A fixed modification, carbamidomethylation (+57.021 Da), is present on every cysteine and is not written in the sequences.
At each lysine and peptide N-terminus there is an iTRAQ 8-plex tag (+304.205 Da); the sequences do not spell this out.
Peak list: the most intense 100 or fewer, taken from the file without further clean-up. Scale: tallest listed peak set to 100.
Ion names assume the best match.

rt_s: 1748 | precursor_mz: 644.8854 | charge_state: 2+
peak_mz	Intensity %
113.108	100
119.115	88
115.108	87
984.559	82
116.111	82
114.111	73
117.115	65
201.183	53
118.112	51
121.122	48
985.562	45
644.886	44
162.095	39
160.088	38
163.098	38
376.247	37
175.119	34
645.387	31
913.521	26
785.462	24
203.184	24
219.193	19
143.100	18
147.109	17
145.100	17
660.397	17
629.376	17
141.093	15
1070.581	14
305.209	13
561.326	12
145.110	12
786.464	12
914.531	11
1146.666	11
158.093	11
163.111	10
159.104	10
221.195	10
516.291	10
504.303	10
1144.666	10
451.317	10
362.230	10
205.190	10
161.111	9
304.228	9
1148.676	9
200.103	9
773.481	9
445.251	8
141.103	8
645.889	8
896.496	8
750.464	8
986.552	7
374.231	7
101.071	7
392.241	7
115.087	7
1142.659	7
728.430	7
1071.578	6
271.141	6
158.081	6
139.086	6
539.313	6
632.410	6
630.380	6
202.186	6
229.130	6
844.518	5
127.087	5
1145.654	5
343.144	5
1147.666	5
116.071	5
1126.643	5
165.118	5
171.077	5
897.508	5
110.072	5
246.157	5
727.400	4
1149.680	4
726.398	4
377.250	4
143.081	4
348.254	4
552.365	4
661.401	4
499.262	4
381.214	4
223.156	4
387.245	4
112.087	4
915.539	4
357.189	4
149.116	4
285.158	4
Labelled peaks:
175.119 y1 +R
246.157 y2 +A
445.251 y4 +AQ
516.291 y5 +A
629.376 y6 +L
728.430 y7 +V
785.462 y8 +G
913.521 y9 +Q
376.247 b1 +A
504.303 b2 +Q
561.326 b3 +G
660.397 b4 +V
773.481 b5 +L
844.518 b6 +A
158.093 y1-NH3
229.130 y2-NH3
357.189 y3-NH3
499.262 y5-NH3
896.496 y9-NH3
348.254 a1
644.886 prec 2+
271.141 internal AAQ
285.158 internal QGV
101.071 immonium Q
112.087 immonium R-NH3
113.108 reporter
114.111 reporter
115.108 reporter
116.111 reporter
117.115 reporter
118.112 reporter
119.115 reporter
121.122 reporter
377.250 b1 M+1
630.380 y6 M+1
645.387 prec 2+ M+1
645.889 prec 2+ M+2
661.401 b4 M+1
786.464 y8 M+1
914.531 y9 M+1
915.539 y9 M+2
Interpretation: AQGVLAAQAR, 99%
Modifications: only the fixed ones | Explained intensity: 57% | Cleavages seen: 8 of 9 | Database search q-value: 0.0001 | Species: Homo sapiens | Neutral mass: 1287.756 Da | Stretches of unproven order: A7-Q8

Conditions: The sample was obtained from Homo sapiens. Sample details: material: uterosacral ligament connective tissue. Protease: trypsin. The mass spectrometer used for acquisition was Q Exactive.